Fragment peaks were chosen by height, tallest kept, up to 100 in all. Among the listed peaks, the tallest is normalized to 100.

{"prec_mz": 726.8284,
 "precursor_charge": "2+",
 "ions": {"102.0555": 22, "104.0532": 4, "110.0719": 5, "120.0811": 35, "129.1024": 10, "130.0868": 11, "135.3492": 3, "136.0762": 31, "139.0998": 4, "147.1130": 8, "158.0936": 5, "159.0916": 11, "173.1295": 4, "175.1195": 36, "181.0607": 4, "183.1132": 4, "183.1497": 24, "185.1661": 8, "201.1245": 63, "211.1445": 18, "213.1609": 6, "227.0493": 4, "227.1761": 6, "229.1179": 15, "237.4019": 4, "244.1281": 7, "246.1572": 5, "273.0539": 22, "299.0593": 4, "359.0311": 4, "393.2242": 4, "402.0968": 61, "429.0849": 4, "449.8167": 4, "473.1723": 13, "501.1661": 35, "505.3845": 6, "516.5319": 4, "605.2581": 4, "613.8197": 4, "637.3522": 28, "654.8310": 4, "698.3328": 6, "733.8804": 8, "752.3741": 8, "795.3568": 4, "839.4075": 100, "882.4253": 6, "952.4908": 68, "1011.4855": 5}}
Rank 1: C[Pyro-carbamidomethyl]EEVISDMLFAR
Confidence: fair
Other contenders: none in contention
Observed mass: 1451.642 Da
Ion assignments:
m/z 175.12: y1
m/z 246.16: y2
m/z 393.22: y3
m/z 637.35: y5
m/z 752.37: y6
m/z 839.41: y7
m/z 952.49: y8
m/z 273.05: b2
m/z 402.10: b3
m/z 501.17: b4
m/z 158.09: y1-NH3
m/z 473.17: a4
m/z 173.13: int. IS-CO
m/z 183.11: int. IS-H2O
m/z 185.17: int. VI-CO
m/z 201.12: int. IS
m/z 213.16: int. VI
m/z 229.12: int. EV
m/z 102.06: imm. E
m/z 104.05: imm. M
m/z 120.08: imm. F

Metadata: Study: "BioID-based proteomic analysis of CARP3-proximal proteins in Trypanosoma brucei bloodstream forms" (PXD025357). The sample was prepared from Trypanosoma brucei. Recorded for this sample: material: cells; time: bloodstream form. Cleavage enzyme: trypsin. The instrument used was Q Exactive. Multiply charged fragments may be listed at their singly charged m/z, since the data were charge-deconvoluted.